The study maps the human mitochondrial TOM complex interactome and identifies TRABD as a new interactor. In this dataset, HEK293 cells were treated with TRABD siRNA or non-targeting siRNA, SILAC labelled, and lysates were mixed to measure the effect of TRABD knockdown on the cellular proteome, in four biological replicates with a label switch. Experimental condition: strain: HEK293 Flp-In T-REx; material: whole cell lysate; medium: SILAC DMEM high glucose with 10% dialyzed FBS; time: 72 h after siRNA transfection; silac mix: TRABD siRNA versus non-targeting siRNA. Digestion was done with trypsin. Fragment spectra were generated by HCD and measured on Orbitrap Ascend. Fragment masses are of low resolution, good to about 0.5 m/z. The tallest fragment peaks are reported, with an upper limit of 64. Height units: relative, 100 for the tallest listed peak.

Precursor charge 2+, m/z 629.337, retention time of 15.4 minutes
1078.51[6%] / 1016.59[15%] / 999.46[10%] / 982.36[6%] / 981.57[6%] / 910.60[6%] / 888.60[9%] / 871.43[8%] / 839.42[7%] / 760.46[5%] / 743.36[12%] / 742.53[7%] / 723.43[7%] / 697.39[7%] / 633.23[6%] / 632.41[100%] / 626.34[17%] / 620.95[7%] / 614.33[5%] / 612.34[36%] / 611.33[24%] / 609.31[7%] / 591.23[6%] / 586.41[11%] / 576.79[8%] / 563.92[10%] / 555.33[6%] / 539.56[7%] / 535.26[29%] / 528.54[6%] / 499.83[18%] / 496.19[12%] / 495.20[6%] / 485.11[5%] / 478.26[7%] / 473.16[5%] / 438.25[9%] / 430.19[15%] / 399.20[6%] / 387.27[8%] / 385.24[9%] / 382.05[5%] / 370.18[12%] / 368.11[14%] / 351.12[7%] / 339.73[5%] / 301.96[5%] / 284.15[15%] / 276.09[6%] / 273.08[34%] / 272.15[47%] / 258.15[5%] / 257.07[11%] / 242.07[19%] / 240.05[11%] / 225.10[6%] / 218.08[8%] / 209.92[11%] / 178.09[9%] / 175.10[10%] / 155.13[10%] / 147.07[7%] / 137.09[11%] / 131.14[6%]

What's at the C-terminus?
That is lysine (K).

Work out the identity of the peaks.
[(632.41, "y(6)"), (535.26, "y(5)"), (242.07, "b(2)"), (499.83, "y(9)-H2O²⁺"), (626.34, "b(5)"), (1016.59, "y(9)"), (284.15, "y(2)"), (370.18, "b(3)"), (743.36, "y(7)-NH3"), (137.09, "y(1)-H2O"), (563.92, "y(10)-H2O²⁺"), (155.13, "y(1)"), (999.46, "y(9)-NH3"), (888.60, "y(8)"), (438.25, "y(4)"), (871.43, "y(8)-NH3"), (723.43, "b(6)"), (609.31, "b(5)-NH3"), (742.53, "y(7)-H2O"), (225.10, "b(2)-NH3"), (633.23, "y(6) iso1"), (760.46, "y(7)"), (614.33, "y(6)-H2O")]

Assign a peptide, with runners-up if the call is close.
IQQQQPPPGEK[Label:13C(6)15N(2)]
ID confidence: almost certain
Lower-ranked matches: -

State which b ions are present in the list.
b2, b3, b5 and b6.